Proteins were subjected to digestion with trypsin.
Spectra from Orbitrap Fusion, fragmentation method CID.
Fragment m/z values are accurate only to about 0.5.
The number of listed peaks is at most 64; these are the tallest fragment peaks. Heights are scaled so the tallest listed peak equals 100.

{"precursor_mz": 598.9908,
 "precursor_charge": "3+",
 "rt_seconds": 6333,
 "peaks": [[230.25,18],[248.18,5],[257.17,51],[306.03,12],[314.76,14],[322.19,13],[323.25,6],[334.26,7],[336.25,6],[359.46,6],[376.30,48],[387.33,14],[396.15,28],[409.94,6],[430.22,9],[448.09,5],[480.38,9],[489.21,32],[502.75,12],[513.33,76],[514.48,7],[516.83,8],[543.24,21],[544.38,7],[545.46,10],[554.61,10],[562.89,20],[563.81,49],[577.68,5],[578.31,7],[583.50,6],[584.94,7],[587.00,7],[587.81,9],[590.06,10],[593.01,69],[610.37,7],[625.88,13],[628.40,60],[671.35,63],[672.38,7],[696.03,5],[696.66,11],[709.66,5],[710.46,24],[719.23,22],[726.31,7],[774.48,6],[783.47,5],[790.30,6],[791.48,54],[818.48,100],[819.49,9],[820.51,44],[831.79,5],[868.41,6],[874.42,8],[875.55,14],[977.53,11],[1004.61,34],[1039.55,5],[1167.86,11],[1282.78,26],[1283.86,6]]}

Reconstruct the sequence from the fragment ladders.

Charge 3+ and m/z 598.9908 put the neutral mass of the precursor at 1793.951 Da.

Take water plus a proton (19.018) as the start and read the y series from the C-terminus:
y1 376.30: +357.28 = K(+229.16)
y2 513.33: +137.03 = H
y3 628.40: +115.07 = D
y4 791.48: +163.08 = Y
y5 977.53: +186.05 = W
Delta mass, final y ion to intact peptide (MH+): 817.43 = a gap that this step does not resolve

Stepping through the b ions from the N-terminus, beginning from a proton (1.007):
b2 430.22: +429.21 = possibly A + E, or L/I + S, or T + V, after taking off the terminal +229.16 (order not shown)
b3 543.24: +113.02 = L/I
b4 671.35: +128.11 = Q
b5 818.48: +147.13 = F
b6 1004.61: +186.13 = W
b8 1282.78: +278.17 = possibly D + Y, or F + M, or M + M(+15.99) (order not shown)
Subtracting water and the last b ion from MH+: 494.17 = possibly H + K(+229.16) (order not shown)

Combined: [429.21]LQFWYDHK(tmt). These steps give only the mass of each gap. I and L are not distinguished.

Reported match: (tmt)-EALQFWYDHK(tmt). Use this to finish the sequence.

429.21 Da is (tmt)-EA, whose residues add up to 429.243.
Whole peptide: calculated 1793.951 Da, measured 1793.951.

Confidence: near certain, 99%
Ions assigned: 257.17 = y2^2 | 314.76 = y3^2 | 376.30 = y1 | 396.15 = y4^2 | 409.94 = b5^2 | 430.22 = b2 | 480.38 = y5-H2O^2 | 489.21 = y5^2 | 502.75 = b6^2 | 513.33 = y2 | 514.48 = y2 isotope | 543.24 = b3 | 544.38 = b3 isotope | 562.89 = y6^2 | 593.01 = parent-H2O^3 | 610.37 = y3-H2O | 628.40 = y3 | 671.35 = b4 | 672.38 = b4 isotope | 710.46 = b9^2 | 719.23 = y9^2 | 774.48 = y4-NH3 | 791.48 = y4 | 818.48 = b5 | 819.49 = b5 isotope | 977.53 = y5 | 1004.61 = b6 | 1282.78 = b8 | 1283.86 = b8 isotope